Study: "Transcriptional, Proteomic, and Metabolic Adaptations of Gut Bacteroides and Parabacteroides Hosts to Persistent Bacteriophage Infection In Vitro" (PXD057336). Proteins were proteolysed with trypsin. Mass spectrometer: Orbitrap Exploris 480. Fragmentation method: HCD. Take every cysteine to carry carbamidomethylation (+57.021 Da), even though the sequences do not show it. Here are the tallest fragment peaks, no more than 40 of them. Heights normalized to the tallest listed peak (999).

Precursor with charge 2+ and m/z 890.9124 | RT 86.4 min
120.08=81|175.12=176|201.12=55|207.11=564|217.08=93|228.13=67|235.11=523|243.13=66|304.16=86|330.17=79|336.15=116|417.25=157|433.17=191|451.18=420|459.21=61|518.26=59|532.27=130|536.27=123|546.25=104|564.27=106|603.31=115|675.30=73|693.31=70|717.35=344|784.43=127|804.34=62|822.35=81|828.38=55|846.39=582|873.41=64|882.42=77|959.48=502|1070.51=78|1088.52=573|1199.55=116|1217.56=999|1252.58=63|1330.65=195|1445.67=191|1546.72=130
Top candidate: SFTDIEELENADLER - 0.99
Chemical formula: C75H117N19O31
Theoretical neutral mass: 1779.8163 Da
Precursor mass error: -3.4 ppm
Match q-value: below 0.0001
Source protein: DNA ligase (ligA, A0A139KQI5)
Location: 555-569
Organism: Bacteroides intestinalis
Measured neutral mass: 1779.810 Da
Order taken from the database: S1-F2
Interpreted peaks: 175.12 [y1] | 304.16 [y2] | 417.25 [y3] | 532.27 [y4] | 603.31 [y5] | 717.35 [y6] | 846.39 [y7] | 959.48 [y8] | 1088.52 [y9] | 1217.56 [y10] | 1330.65 [y11] | 1445.67 [y12] | 1546.72 [y13] | 235.11 [b2] | 336.15 [b3] | 451.18 [b4] | 564.27 [b5] | 693.31 [b6] | 822.35 [b7] | 828.38 [y7-H2O] | 1070.51 [y9-H2O] | 1199.55 [y10-H2O] | 433.17 [b4-H2O] | 546.25 [b5-H2O] | 675.30 [b6-H2O] | 804.34 [b7-H2O] | 207.11 [a2] | 536.27 [a5] | 217.08 [int(TD)] | 243.13 [int(IE)] | 330.17 [int(TDI)] | 459.21 [int(TDIE)] | 120.08 [immonium F]